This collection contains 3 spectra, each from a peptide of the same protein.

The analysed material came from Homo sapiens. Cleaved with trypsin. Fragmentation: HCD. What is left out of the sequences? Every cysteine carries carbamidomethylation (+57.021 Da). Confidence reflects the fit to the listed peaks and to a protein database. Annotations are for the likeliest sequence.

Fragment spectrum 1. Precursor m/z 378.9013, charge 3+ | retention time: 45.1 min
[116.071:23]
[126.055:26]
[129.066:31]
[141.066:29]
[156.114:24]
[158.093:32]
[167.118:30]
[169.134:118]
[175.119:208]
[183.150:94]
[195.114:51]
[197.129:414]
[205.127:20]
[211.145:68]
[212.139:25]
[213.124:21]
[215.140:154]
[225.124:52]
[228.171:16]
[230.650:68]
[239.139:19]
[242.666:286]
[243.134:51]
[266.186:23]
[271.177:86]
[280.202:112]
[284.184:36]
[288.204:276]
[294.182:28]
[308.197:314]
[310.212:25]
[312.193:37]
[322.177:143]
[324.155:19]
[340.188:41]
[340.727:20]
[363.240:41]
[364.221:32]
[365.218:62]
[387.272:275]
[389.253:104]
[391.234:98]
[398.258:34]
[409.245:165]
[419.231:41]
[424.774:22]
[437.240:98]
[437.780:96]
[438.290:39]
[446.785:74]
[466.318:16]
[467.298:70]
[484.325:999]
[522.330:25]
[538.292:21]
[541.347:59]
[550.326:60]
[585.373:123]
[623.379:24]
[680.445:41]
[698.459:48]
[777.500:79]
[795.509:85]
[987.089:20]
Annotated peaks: y1-NH3 = 158.093; internal PP-CO = 167.118; internal PV-CO = 169.134; y1 = 175.119; internal LP-CO = 183.150; internal PP = 195.114; internal PV = 197.129; internal LP = 211.145; a2 = 215.140; b2-H2O = 225.124; y4++ = 242.666; b2 = 243.134; y2-NH3 = 271.177; y5-H2O++ = 284.184; y2 = 288.204; internal LPP = 308.197; internal PVL = 310.212; a3 = 312.193; b3-H2O = 322.177; b3 = 340.188; y6-H2O++ = 340.727; y3 = 387.272; y7-H2O++ = 389.253; y7++ = 398.258; a4 = 409.245; b4-H2O = 419.231; b4 = 437.240; y8-H2O++ = 437.780; y8++ = 446.785; y4-H2O = 466.318; y4-NH3 = 467.298; y4 = 484.325; a5 = 522.330; b5 = 550.326; y5 = 585.373; y6-H2O = 680.445; y6 = 698.459; y7-H2O = 777.500; y7 = 795.509
Suggested sequence: ELPPLTPVLR [99%]

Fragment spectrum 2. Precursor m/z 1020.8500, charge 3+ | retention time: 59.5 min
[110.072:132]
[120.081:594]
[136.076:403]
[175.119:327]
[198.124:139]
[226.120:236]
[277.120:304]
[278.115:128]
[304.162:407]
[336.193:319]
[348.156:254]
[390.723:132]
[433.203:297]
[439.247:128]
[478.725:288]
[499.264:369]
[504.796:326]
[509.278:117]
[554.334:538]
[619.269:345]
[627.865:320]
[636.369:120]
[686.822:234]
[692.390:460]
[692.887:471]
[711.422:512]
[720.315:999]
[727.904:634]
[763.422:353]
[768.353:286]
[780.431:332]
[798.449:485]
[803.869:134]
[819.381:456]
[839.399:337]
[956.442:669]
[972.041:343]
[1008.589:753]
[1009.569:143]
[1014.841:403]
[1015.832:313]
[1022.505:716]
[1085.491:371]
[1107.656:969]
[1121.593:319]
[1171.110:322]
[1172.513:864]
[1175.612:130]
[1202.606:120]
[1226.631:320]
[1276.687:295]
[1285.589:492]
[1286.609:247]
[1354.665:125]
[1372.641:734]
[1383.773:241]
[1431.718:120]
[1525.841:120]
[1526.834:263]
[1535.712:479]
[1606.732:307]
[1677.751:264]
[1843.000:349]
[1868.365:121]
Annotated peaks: immonium H = 110.072; immonium F = 120.081; immonium Y = 136.076; y1 = 175.119; internal FE = 277.120; y2 = 304.162; internal FEA = 348.156; b7-H2O++ = 390.723; y3 = 433.203; b8-H2O++ = 439.247; y8++ = 478.725; b4 = 499.264; b9++ = 504.796; b10++ = 554.334; y5 = 619.269; b11++ = 627.865; y12++ = 686.822; b12++ = 692.390; b12++ 13C = 692.887; b6 = 711.422; y6 = 720.315; b13++ = 727.904; b14++ = 763.422; y13++ = 768.353; b7-H2O = 780.431; b7 = 798.449; y14++ = 803.869; y7 = 819.381; y15++ = 839.399; y8 = 956.442; b9 = 1008.589; p-H2O+++ = 1014.841; y9 = 1085.491; b10 = 1107.656; b20++ = 1121.593; b21++ = 1171.110; y10 = 1172.513; y11 = 1285.589; y12 = 1372.641; b12 = 1383.773; b14 = 1525.841; y13 = 1535.712; y14 = 1606.732; y15 = 1677.751
Suggested sequence: RVQDVISPIVFEAAYSLSEHVTGEEER [99%]

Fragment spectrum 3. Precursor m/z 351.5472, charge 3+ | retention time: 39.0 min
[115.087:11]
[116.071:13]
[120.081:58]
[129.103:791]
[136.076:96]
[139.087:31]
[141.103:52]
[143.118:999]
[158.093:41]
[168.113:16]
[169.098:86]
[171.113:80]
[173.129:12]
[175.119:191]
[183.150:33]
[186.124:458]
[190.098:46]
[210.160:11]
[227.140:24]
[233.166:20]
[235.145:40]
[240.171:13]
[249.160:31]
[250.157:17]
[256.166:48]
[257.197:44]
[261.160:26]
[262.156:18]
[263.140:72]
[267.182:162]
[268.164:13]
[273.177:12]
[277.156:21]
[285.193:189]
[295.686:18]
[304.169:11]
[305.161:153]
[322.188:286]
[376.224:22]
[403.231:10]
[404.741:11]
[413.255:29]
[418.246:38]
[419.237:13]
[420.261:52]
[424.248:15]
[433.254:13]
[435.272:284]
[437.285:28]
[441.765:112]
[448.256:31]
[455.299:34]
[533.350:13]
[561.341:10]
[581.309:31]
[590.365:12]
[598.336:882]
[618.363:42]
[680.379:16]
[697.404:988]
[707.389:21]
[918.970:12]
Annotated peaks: immonium F = 120.081; immonium Y = 136.076; a2 = 143.118; y1-NH3 = 158.093; b2 = 171.113; y1 = 175.119; internal GK = 186.124; internal IF-CO = 233.166; internal VY-CO = 235.145; internal YI-CO = 249.160; internal IF = 261.160; internal VY = 263.140; internal YI = 277.156; internal GKV = 285.193; y2-NH3 = 305.161; y2 = 322.188; internal VYI = 376.224; y6-NH3++ = 404.741; y6++ = 413.255; y3-NH3 = 418.246; y7-NH3++ = 433.254; y3 = 435.272; b5-H2O = 437.285; y7++ = 441.765; internal GKVY = 448.256; b5 = 455.299; y4-NH3 = 581.309; a6 = 590.365; y4 = 598.336; b6 = 618.363; y5-NH3 = 680.379; y5 = 697.404
Suggested sequence: GIGKVYIFR [99%]

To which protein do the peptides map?
Integrin alpha-9 (ITGA9, Q13797).

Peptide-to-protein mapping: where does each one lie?
GIGKVYIFR (273-281), RVQDVISPIVFEAAYSLSEHVTGEEER (565-591), ELPPLTPVLR (592-601).

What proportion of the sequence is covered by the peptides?
46 of 1035 residues; coverage 4%.